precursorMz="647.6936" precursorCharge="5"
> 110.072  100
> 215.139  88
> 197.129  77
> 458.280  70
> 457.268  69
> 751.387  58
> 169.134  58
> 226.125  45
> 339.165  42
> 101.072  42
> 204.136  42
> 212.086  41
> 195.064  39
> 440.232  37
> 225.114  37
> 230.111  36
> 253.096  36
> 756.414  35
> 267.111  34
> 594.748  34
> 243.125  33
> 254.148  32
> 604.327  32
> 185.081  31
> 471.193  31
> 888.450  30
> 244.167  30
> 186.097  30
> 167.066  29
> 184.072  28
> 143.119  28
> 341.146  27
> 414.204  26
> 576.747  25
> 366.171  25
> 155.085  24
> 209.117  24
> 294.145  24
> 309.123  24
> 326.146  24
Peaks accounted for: 604.327 -> y5 | 751.387 -> y6 +F | 888.450 -> y7 +H | 326.146 -> b3 +PNN | 440.232 -> y4-NH3 | 294.145 -> y5-NH3 2+ | 309.123 -> b3-NH3 | 341.146 -> int PDQ | 101.072 -> imm Q | 110.072 -> imm H
Best candidate: PNNEFHTNHSLGQDDQTPDQAHFFPQGR, about even
Neutral mass: 3233.432 Da

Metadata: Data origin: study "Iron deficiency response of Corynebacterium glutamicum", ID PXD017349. Organism of origin: Corynebacterium glutamicum ATCC 13032. The sample: strain: ATCC 13032; genotype: wild type; material: cells; medium: glucose minimal medium; time: late exponential phase; treatment: regular iron; dose: 36 µM iron. Digestion of the proteins employed trypsin. Analysis was carried out on TripleTOF 6600.